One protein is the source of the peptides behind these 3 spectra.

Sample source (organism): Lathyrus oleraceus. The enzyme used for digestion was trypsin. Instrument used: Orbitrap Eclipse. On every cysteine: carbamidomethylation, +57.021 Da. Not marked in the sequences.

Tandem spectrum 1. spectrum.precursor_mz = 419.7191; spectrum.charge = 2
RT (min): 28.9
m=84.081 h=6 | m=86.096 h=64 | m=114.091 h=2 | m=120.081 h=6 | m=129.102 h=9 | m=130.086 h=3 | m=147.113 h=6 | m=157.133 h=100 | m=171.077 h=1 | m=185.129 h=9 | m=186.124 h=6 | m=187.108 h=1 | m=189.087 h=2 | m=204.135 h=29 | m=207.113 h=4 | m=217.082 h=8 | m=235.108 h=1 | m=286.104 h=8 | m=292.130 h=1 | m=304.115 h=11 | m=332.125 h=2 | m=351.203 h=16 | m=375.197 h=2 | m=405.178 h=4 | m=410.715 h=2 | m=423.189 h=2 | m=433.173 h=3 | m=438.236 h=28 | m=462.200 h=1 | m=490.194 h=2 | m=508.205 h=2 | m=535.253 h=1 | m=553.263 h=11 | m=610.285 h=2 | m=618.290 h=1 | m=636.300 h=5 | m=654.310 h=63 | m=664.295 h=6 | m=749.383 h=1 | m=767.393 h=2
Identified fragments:
  84.081 immonium K-NH3
  86.096 immonium L/I
  120.081 immonium F
  129.102 y1-H2O
  130.086 y1-NH3
  147.113 y1
  157.133 a2
  185.129 b2
  186.124 y2-H2O
  187.108 y2-NH3
  189.087 int(TD-CO)
  204.135 y2
  207.113 int(SF-CO)
  217.082 int(TD)
  235.108 int(SF)
  286.104 int(TDS-H2O)
  292.130 int(SFG)
  304.115 int(TDS)
  351.203 y3
  375.197 y7-H2O 2+
  410.715 prec-H2O 2+
  438.236 y4
  535.253 y5-H2O
  553.263 y5
  636.300 y6-H2O
  654.310 y6
  749.383 y7-H2O
  767.393 y7
Peptide: AITDSFGK
How sure: confident
Other possibilities: -

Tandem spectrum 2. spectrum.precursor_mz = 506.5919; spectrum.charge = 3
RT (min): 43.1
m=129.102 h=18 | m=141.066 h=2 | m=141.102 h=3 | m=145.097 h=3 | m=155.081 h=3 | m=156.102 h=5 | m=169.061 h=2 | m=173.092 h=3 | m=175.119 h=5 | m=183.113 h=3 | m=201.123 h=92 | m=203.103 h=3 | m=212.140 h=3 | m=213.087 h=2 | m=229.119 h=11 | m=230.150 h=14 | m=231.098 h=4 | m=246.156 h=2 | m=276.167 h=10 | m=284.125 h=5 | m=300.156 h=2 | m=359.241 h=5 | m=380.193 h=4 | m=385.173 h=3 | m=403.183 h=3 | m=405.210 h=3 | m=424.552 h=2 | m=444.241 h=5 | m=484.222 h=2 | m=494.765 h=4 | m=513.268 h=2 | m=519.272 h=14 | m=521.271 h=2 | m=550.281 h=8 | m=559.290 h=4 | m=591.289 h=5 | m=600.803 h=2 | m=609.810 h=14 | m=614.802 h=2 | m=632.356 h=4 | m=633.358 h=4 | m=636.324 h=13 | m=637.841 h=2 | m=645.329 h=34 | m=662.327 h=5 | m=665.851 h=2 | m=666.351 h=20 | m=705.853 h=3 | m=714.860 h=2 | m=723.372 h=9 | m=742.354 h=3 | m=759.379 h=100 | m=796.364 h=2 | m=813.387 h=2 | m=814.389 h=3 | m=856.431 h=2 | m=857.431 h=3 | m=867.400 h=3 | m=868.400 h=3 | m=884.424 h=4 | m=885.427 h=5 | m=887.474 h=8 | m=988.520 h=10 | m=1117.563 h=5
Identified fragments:
  145.097 int(AT-CO)
  155.081 int(AT-H2O)
  173.092 int(AT)
  175.119 y1
  201.123 a2
  203.103 int(TE-CO)
  212.140 int(TK-H2O)
  213.087 int(TE-H2O)
  229.119 b2
  230.150 int(TK)
  231.098 int(TE)
  276.167 y2
  300.156 b3
  403.183 int(ATET)
  405.210 y3
  444.241 y7 2+
  484.222 int(PAWE)
  494.765 y8 2+
  550.281 y9-H2O 2+
  559.290 y9 2+
  591.289 y4
  600.803 y10-H2O 2+
  609.810 y10 2+
  636.324 y11-H2O 2+
  645.329 y11 2+
  662.327 y5
  887.474 y7
  988.520 y8
  1117.563 y9
Peptide: DIATETKPAWETR
How sure: confident
Other possibilities: -
Likely interfering peptide: ANGLRDEGALCLAR (3+), giving y2 246.156, y3 359.241, y4 519.272, y5 632.356, b8 813.387, b9 884.424

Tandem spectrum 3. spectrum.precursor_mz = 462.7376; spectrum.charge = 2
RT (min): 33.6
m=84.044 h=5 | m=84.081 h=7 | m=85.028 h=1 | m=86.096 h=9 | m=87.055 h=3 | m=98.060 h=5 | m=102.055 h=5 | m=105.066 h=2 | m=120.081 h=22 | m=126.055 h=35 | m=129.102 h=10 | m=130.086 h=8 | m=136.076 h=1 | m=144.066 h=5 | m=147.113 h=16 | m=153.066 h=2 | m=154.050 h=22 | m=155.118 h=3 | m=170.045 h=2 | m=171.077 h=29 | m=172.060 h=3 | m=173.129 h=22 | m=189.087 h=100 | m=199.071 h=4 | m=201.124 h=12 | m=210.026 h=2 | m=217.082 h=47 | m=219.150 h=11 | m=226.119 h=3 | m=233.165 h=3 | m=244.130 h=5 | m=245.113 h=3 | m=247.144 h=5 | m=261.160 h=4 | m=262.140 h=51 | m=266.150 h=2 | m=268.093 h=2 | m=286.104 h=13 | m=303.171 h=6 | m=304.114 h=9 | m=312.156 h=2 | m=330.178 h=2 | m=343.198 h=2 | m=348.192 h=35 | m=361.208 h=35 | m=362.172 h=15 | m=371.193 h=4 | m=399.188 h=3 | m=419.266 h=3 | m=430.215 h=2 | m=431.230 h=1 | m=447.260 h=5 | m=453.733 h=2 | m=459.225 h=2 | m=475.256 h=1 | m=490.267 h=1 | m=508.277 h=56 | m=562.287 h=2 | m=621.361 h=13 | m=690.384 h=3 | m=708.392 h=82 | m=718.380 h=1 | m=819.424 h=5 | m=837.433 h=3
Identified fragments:
  84.044 immonium E-H2O
  84.081 immonium K-NH3
  86.096 immonium L/I
  102.055 immonium E
  120.081 immonium F
  129.102 y1-H2O
  130.086 y1-NH3
  147.113 y1
  173.129 int(SI-CO)
  189.087 a2
  199.071 b2-H2O
  201.124 int(SI)
  217.082 b2
  219.150 int(FV-CO)
  233.165 int(IF-CO)
  244.130 y2-H2O
  245.113 y2-NH3
  247.144 int(FV)
  261.160 int(IF)
  262.140 y2
  286.104 b3-H2O
  304.114 b3
  343.198 y3-H2O
  348.192 int(SIF)
  361.208 y3
  362.172 int(FVD)
  399.188 b4-H2O
  447.260 int(SIFV)
  453.733 prec-H2O 2+
  475.256 int(IFVD)
  490.267 y4-H2O
  508.277 y4
  621.361 y5
  690.384 y6-H2O
  708.392 y6
  819.424 y7-H2O
  837.433 y7
Peptide: SESIFVDK
How sure: confident
Other possibilities: -

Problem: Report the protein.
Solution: Translocase of chloroplast 34 (TOC34, Q41009, Pisum sativum).

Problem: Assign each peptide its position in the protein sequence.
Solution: AITDSFGK (144-151), SESIFVDK (247-254), DIATETKPAWETR (292-304).

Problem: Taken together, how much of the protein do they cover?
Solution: The coverage comes to 29 of 310 residues, or 9%.